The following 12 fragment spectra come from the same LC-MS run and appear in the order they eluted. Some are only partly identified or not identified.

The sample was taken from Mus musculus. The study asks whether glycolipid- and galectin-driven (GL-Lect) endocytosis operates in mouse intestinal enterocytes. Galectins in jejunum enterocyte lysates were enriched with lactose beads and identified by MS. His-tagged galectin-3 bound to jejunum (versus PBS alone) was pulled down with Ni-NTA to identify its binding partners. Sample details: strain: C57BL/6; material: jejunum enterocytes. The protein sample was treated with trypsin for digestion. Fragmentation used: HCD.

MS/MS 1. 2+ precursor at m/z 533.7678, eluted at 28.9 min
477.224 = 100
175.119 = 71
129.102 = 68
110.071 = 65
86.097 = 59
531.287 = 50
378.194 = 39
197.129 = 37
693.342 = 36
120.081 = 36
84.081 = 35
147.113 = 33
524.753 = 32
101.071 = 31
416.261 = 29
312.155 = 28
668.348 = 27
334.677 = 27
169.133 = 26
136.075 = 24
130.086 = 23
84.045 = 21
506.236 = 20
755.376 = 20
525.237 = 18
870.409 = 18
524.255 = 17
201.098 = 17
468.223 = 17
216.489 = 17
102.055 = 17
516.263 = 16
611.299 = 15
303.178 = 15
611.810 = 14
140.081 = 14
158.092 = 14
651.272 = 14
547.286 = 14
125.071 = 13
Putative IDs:
  (+26.02)-LGDSHDLQR (confidence 0.70)
Assignments:
477.224 = 100 ?
175.119 = 71 y(1)
129.102 = 68 ?
110.071 = 65 Imm-H
86.097 = 59 Imm-L/I
531.287 = 50 y(4)
378.194 = 39 y(6)++
197.129 = 37 b(2)
693.342 = 36 ?
120.081 = 36 ?
84.081 = 35 ?
147.113 = 33 ?
524.753 = 32 ?
101.071 = 31 Imm-Q
416.261 = 29 y(3)
312.155 = 28 b(3)
668.348 = 27 y(5)
334.677 = 27 y(5)++
169.133 = 26 a(2)
136.075 = 24 ?
130.086 = 23 ?
84.045 = 21 Imm-Q-NH3
506.236 = 20 ?
755.376 = 20 y(6)
525.237 = 18 ?
870.409 = 18 y(7)
524.255 = 17 ?
201.098 = 17 ?
468.223 = 17 ?
216.489 = 17 ?
102.055 = 17 ?
516.263 = 16 ?
611.299 = 15 ?
303.178 = 15 y(2)
611.810 = 14 ?
140.081 = 14 ?
158.092 = 14 y(1)-NH3
651.272 = 14 b(6)
547.286 = 14 ?
125.071 = 13 ?

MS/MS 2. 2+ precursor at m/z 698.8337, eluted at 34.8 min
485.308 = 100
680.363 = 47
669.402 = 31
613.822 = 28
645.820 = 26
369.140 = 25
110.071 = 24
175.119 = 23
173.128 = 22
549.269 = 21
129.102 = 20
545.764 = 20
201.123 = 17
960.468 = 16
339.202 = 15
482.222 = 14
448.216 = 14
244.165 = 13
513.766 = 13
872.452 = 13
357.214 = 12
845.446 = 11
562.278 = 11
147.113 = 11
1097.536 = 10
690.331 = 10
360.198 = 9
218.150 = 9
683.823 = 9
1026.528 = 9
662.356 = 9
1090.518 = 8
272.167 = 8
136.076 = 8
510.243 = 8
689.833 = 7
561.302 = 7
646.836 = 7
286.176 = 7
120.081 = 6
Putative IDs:
  (+26.02)-SWHDIEKDNAR (confidence 0.70)
Assignments:
485.308 = 100 ?
680.363 = 47 ?
669.402 = 31 ?
613.822 = 28 ?
645.820 = 26 ?
369.140 = 25 ?
110.071 = 24 Imm-H
175.119 = 23 y(1)
173.128 = 22 ?
549.269 = 21 y(9)++
129.102 = 20 ?
545.764 = 20 ?
201.123 = 17 ?
960.468 = 16 y(8)
339.202 = 15 ?
482.222 = 14 ?
448.216 = 14 ?
244.165 = 13 ?
513.766 = 13 ?
872.452 = 13 ?
357.214 = 12 ?
845.446 = 11 y(7)
562.278 = 11 ?
147.113 = 11 ?
1097.536 = 10 y(9)
690.331 = 10 parent-H2O++ M+1
360.198 = 9 y(3)
218.150 = 9 ?
683.823 = 9 ?
1026.528 = 9 ?
662.356 = 9 ?
1090.518 = 8 ?
272.167 = 8 ?
136.076 = 8 ?
510.243 = 8 ?
689.833 = 7 parent-H2O++
561.302 = 7 ?
646.836 = 7 ?
286.176 = 7 ?
120.081 = 6 ?

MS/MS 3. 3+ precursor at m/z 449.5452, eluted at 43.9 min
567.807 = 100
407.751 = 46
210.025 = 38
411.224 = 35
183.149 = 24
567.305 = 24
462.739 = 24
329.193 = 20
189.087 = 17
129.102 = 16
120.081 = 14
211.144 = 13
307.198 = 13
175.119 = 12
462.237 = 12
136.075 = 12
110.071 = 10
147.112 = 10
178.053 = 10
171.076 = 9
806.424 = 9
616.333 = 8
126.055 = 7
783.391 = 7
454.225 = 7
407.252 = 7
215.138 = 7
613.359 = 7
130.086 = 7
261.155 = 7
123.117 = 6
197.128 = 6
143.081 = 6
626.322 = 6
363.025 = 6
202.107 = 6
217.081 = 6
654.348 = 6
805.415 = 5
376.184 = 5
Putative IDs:
  SEEEFVHIN(+0.98)NK (confidence 0.75)
  SEEEFVHINN(+0.98)K (confidence 0.05)
Assignments, assuming the first:
567.807 = 100 ?
407.751 = 46 ?
210.025 = 38 ?
411.224 = 35 ?
183.149 = 24 ?
567.305 = 24 ?
462.739 = 24 ?
329.193 = 20 ?
189.087 = 17 a(2)
129.102 = 16 y(1)-H2O
120.081 = 14 Imm-F
211.144 = 13 ?
307.198 = 13 ?
175.119 = 12 ?
462.237 = 12 ?
136.075 = 12 ?
110.071 = 10 Imm-H
147.112 = 10 y(1)
178.053 = 10 ?
171.076 = 9 ?
806.424 = 9 ?
616.333 = 8 ?
126.055 = 7 ?
783.391 = 7 ?
454.225 = 7 ?
407.252 = 7 ?
215.138 = 7 ?
613.359 = 7 ?
130.086 = 7 y(1)-NH3
261.155 = 7 y(2)
123.117 = 6 ?
197.128 = 6 ?
143.081 = 6 ?
626.322 = 6 y(5)
363.025 = 6 ?
202.107 = 6 ?
217.081 = 6 b(2)
654.348 = 6 ?
805.415 = 5 ?
376.184 = 5 y(3)

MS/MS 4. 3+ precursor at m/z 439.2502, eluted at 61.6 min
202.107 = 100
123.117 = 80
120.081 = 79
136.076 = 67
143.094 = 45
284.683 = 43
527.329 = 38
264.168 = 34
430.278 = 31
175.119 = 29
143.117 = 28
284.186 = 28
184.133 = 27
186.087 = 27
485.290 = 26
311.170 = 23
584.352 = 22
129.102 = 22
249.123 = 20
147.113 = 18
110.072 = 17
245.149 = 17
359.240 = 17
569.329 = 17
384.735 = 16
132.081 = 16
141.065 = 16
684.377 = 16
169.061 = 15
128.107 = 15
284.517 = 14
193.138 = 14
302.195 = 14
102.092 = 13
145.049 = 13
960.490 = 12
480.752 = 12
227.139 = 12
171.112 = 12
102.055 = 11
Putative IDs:
  (+42.01)-KLGVEYGPAAIR (confidence 0.70)
Assignments:
202.107 = 100 ?
123.117 = 80 ?
120.081 = 79 ?
136.076 = 67 Imm-Y
143.094 = 45 ?
284.683 = 43 ?
527.329 = 38 y(5)
264.168 = 34 y(5)++
430.278 = 31 y(4)
175.119 = 29 y(1)
143.117 = 28 a(1)
284.186 = 28 ?
184.133 = 27 ?
186.087 = 27 ?
485.290 = 26 ?
311.170 = 23 ?
584.352 = 22 y(6)
129.102 = 22 ?
249.123 = 20 ?
147.113 = 18 ?
110.072 = 17 ?
245.149 = 17 ?
359.240 = 17 y(3)
569.329 = 17 b(5)
384.735 = 16 ?
132.081 = 16 ?
141.065 = 16 ?
684.377 = 16 ?
169.061 = 15 ?
128.107 = 15 ?
284.517 = 14 ?
193.138 = 14 ?
302.195 = 14 ?
102.092 = 13 ?
145.049 = 13 ?
960.490 = 12 ?
480.752 = 12 ?
227.139 = 12 ?
171.112 = 12 b(1)
102.055 = 11 Imm-E

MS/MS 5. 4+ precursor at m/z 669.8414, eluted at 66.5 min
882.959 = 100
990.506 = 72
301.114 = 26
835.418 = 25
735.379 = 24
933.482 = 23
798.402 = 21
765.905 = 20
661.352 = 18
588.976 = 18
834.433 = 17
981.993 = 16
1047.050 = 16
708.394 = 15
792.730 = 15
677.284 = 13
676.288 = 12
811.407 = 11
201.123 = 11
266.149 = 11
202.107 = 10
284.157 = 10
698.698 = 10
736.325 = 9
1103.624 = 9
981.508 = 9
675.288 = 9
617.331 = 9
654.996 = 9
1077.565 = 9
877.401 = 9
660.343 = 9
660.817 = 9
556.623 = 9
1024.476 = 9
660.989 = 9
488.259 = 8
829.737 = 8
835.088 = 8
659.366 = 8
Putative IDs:
  (+42.01)-LQGDQINTPHDVLVEYQQRPQR (confidence 0.35)
Assignments:
882.959 = 100 y(14)++
990.506 = 72 y(16)++
301.114 = 26 internal QGD
835.418 = 25 ?
735.379 = 24 ?
933.482 = 23 y(15)++
798.402 = 21 y(20)+++
765.905 = 20 y(12)++
661.352 = 18 ?
588.976 = 18 y(14)+++
834.433 = 17 y(13)++
981.993 = 16 y(16)-NH3++
1047.050 = 16 y(17)++
708.394 = 15 y(11)++
792.730 = 15 ?
677.284 = 13 ?
676.288 = 12 ?
811.407 = 11 ?
201.123 = 11 ?
266.149 = 11 b(2)-H2O
202.107 = 10 ?
284.157 = 10 b(2)
698.698 = 10 ?
736.325 = 9 ?
1103.624 = 9 ?
981.508 = 9 y(16)-H2O++
675.288 = 9 ?
617.331 = 9 ?
654.996 = 9 ?
1077.565 = 9 ?
877.401 = 9 ?
660.343 = 9 ?
660.817 = 9 ?
556.623 = 9 y(13)+++
1024.476 = 9 ?
660.989 = 9 ?
488.259 = 8 y(7)++
829.737 = 8 ?
835.088 = 8 ?
659.366 = 8 ?

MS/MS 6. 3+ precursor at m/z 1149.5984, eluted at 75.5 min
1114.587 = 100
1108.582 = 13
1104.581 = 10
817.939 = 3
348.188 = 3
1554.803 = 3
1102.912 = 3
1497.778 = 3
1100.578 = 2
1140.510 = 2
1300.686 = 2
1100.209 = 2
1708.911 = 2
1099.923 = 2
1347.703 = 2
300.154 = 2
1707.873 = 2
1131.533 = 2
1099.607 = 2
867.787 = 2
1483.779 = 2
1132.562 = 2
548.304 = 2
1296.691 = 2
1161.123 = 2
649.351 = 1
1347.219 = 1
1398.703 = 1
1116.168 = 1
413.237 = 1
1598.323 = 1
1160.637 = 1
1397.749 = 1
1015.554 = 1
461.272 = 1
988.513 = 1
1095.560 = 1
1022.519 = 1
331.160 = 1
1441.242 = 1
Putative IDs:
  GLEILTDM(+57.02)SRPVQLSDRETLLNSATTSLNSK (confidence 0.25)
  GLEILTD(+57.02)MSRPVQLSDRETLLNSATTSLNSK (confidence 0.10)
Assignments, assuming the first:
1114.587 = 100 ?
1108.582 = 13 ?
1104.581 = 10 ?
817.939 = 3 y(15)++
348.188 = 3 y(3)
1554.803 = 3 ?
1102.912 = 3 ?
1497.778 = 3 b(13)
1100.578 = 2 ?
1140.510 = 2 ?
1300.686 = 2 ?
1100.209 = 2 ?
1708.911 = 2 ?
1099.923 = 2 ?
1347.703 = 2 ?
300.154 = 2 b(3)
1707.873 = 2 ?
1131.533 = 2 ?
1099.607 = 2 ?
867.787 = 2 ?
1483.779 = 2 ?
1132.562 = 2 ?
548.304 = 2 y(5)
1296.691 = 2 ?
1161.123 = 2 ?
649.351 = 1 y(6)
1347.219 = 1 ?
1398.703 = 1 ?
1116.168 = 1 ?
413.237 = 1 b(4)
1598.323 = 1 b(29)-H2O++
1160.637 = 1 ?
1397.749 = 1 ?
1015.554 = 1 ?
461.272 = 1 y(4)
988.513 = 1 ?
1095.560 = 1 ?
1022.519 = 1 y(10)
331.160 = 1 y(3)-NH3
1441.242 = 1 b(26)-H2O++

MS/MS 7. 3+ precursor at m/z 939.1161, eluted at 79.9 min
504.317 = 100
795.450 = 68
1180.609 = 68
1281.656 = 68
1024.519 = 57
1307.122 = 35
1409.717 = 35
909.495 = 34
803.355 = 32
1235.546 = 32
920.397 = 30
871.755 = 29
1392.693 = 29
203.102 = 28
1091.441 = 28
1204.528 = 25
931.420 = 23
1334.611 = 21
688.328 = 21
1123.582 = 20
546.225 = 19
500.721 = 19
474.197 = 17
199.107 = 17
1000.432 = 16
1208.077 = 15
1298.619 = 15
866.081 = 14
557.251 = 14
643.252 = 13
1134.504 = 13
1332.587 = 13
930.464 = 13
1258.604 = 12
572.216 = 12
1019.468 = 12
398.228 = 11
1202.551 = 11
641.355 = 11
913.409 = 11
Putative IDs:
  TTPTGW(+31.99)TLDQC(+57.02)IQTGVDNPGHPFIK (confidence 0.35)
Assignments:
504.317 = 100 y(4)
795.450 = 68 y(7)
1180.609 = 68 y(11)
1281.656 = 68 y(12)
1024.519 = 57 y(9)
1307.122 = 35 y(23)++
1409.717 = 35 y(13)
909.495 = 34 y(8)
803.355 = 32 ?
1235.546 = 32 ?
920.397 = 30 ?
871.755 = 29 y(23)+++
1392.693 = 29 y(13)-NH3
203.102 = 28 b(2)
1091.441 = 28 ?
1204.528 = 25 ?
931.420 = 23 ?
1334.611 = 21 ?
688.328 = 21 internal PTGW(+31.99)TL
1123.582 = 20 y(10)
546.225 = 19 ?
500.721 = 19 ?
474.197 = 17 internal PTGW(+31.99)
199.107 = 17 internal TP
1000.432 = 16 ?
1208.077 = 15 y(21)++
1298.619 = 15 y(23)-NH3++
866.081 = 14 ?
557.251 = 14 ?
643.252 = 13 ?
1134.504 = 13 ?
1332.587 = 13 ?
930.464 = 13 ?
1258.604 = 12 y(22)++
572.216 = 12 ?
1019.468 = 12 ?
398.228 = 11 y(7)++
1202.551 = 11 ?
641.355 = 11 ?
913.409 = 11 ?

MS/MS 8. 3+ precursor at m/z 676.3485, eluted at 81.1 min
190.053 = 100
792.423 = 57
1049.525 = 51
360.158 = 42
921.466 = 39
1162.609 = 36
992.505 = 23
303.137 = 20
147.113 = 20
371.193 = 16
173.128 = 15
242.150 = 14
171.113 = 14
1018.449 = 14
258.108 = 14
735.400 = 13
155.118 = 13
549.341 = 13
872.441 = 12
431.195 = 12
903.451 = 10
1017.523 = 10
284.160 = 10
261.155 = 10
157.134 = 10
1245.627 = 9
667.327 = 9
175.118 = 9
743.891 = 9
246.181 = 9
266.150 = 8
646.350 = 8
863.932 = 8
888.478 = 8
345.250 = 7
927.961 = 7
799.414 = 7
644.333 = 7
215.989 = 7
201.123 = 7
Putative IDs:
  (+42.01)-LQEQLQDLEELQKENK (confidence 0.80)
Assignments:
190.053 = 100 ?
792.423 = 57 ?
1049.525 = 51 ?
360.158 = 42 ?
921.466 = 39 ?
1162.609 = 36 ?
992.505 = 23 b(8)-H2O
303.137 = 20 ?
147.113 = 20 y(1)
371.193 = 16 internal EQL
173.128 = 15 ?
242.150 = 14 ?
171.113 = 14 ?
1018.449 = 14 ?
258.108 = 14 ?
735.400 = 13 ?
155.118 = 13 ?
549.341 = 13 ?
872.441 = 12 y(14)++
431.195 = 12 ?
903.451 = 10 ?
1017.523 = 10 y(8)
284.160 = 10 b(2)
261.155 = 10 y(2)
157.134 = 10 ?
1245.627 = 9 y(10)
667.327 = 9 ?
175.118 = 9 ?
743.891 = 9 y(12)++
246.181 = 9 ?
266.150 = 8 b(2)-H2O
646.350 = 8 y(5)
863.932 = 8 y(14)-NH3++
888.478 = 8 y(7)
345.250 = 7 ?
927.961 = 7 y(15)-NH3++
799.414 = 7 ?
644.333 = 7 ?
215.989 = 7 ?
201.123 = 7 ?

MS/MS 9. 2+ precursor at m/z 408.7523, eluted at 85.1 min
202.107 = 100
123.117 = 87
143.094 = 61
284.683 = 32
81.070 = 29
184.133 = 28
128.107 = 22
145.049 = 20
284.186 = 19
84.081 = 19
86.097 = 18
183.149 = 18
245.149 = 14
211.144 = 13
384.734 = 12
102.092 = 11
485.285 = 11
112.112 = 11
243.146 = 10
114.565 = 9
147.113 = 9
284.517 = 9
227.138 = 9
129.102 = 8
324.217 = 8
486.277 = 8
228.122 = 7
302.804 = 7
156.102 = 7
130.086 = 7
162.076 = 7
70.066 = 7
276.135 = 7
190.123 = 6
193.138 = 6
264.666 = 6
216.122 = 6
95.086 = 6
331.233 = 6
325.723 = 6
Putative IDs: unknown

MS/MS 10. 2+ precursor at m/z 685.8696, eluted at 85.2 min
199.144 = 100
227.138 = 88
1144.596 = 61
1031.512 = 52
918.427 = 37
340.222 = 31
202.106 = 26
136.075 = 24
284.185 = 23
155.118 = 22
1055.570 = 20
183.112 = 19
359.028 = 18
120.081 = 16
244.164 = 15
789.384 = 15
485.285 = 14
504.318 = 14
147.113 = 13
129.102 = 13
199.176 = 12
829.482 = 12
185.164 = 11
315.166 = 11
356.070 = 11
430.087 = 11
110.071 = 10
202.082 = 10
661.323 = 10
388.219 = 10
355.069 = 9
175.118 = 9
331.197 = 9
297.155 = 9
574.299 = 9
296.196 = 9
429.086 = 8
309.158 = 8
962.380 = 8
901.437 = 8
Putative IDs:
  (+26.02)-TVIIEQSWGSPK (confidence 0.60)
Assignments:
199.144 = 100 a(2)
227.138 = 88 b(2)
1144.596 = 61 y(10)
1031.512 = 52 y(9)
918.427 = 37 y(8)
340.222 = 31 b(3)
202.106 = 26 ?
136.075 = 24 ?
284.185 = 23 ?
155.118 = 22 ?
1055.570 = 20 ?
183.112 = 19 ?
359.028 = 18 ?
120.081 = 16 ?
244.164 = 15 y(2)
789.384 = 15 y(7)
485.285 = 14 ?
504.318 = 14 ?
147.113 = 13 y(1)
129.102 = 13 y(1)-H2O
199.176 = 12 ?
829.482 = 12 ?
185.164 = 11 ?
315.166 = 11 ?
356.070 = 11 ?
430.087 = 11 ?
110.071 = 10 ?
202.082 = 10 ?
661.323 = 10 y(6)
388.219 = 10 y(4)
355.069 = 9 ?
175.118 = 9 ?
331.197 = 9 y(3)
297.155 = 9 ?
574.299 = 9 y(5)
296.196 = 9 ?
429.086 = 8 ?
309.158 = 8 ?
962.380 = 8 ?
901.437 = 8 ?

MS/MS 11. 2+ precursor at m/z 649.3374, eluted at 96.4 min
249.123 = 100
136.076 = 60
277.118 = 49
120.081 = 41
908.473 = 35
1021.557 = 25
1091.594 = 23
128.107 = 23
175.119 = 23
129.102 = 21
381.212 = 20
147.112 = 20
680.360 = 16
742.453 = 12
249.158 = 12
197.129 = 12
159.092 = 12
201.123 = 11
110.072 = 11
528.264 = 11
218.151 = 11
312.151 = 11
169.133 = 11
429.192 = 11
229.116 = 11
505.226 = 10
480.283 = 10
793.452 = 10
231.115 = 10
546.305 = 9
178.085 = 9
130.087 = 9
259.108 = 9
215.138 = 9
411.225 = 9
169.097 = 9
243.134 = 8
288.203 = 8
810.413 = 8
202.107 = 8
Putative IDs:
  (+42.01)-AYIDLAEVYAK (confidence 0.70)
Assignments:
249.123 = 100 a(2)
136.076 = 60 Imm-Y
277.118 = 49 b(2)
120.081 = 41 ?
908.473 = 35 y(8)
1021.557 = 25 y(9)
1091.594 = 23 ?
128.107 = 23 ?
175.119 = 23 ?
129.102 = 21 y(1)-H2O
381.212 = 20 y(3)
147.112 = 20 y(1)
680.360 = 16 y(6)
742.453 = 12 ?
249.158 = 12 ?
197.129 = 12 ?
159.092 = 12 ?
201.123 = 11 y(2)-NH3
110.072 = 11 ?
528.264 = 11 ?
218.151 = 11 y(2)
312.151 = 11 ?
169.133 = 11 ?
429.192 = 11 ?
229.116 = 11 internal ID
505.226 = 10 b(4)
480.283 = 10 y(4)
793.452 = 10 y(7)
231.115 = 10 ?
546.305 = 9 ?
178.085 = 9 ?
130.087 = 9 y(1)-NH3
259.108 = 9 b(2)-H2O
215.138 = 9 ?
411.225 = 9 ?
169.097 = 9 ?
243.134 = 8 ?
288.203 = 8 ?
810.413 = 8 ?
202.107 = 8 ?

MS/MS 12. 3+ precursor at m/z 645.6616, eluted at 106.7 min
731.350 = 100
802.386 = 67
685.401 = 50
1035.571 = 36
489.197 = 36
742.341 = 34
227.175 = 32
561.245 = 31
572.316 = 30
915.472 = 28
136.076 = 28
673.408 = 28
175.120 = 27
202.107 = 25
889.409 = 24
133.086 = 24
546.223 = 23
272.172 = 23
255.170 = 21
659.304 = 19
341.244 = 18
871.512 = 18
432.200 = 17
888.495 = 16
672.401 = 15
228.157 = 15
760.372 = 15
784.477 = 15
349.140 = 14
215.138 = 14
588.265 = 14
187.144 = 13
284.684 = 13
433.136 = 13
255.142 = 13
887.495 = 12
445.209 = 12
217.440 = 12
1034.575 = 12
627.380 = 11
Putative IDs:
  (+42.01)-ETC(+57.02)LITFLLAGIEC(+57.02)PR (confidence 0.85)
Explained intensity: 49% | Backbone bonds with an ion: 10 of 15 | Protein's organism: Mus musculus
Assignments:
731.350 = 100 y(6)
802.386 = 67 y(7)
685.401 = 50 ?
1035.571 = 36 ?
489.197 = 36 ?
742.341 = 34 b(6)-H2O
227.175 = 32 internal LI
561.245 = 31 y(4)
572.316 = 30 ?
915.472 = 28 y(8)
136.076 = 28 ?
673.408 = 28 ?
175.120 = 27 y(1)
202.107 = 25 ?
889.409 = 24 b(7)-H2O
133.086 = 24 ?
546.223 = 23 b(4)
272.172 = 23 y(2)
255.170 = 21 ?
659.304 = 19 b(5)
341.244 = 18 ?
871.512 = 18 ?
432.200 = 17 y(3)
888.495 = 16 ?
672.401 = 15 ?
228.157 = 15 ?
760.372 = 15 ?
784.477 = 15 ?
349.140 = 14 ?
215.138 = 14 internal IT
588.265 = 14 ?
187.144 = 13 internal IT-CO
284.684 = 13 ?
433.136 = 13 b(3)
255.142 = 13 y(2)-NH3
887.495 = 12 ?
445.209 = 12 ?
217.440 = 12 ?
1034.575 = 12 ?
627.380 = 11 ?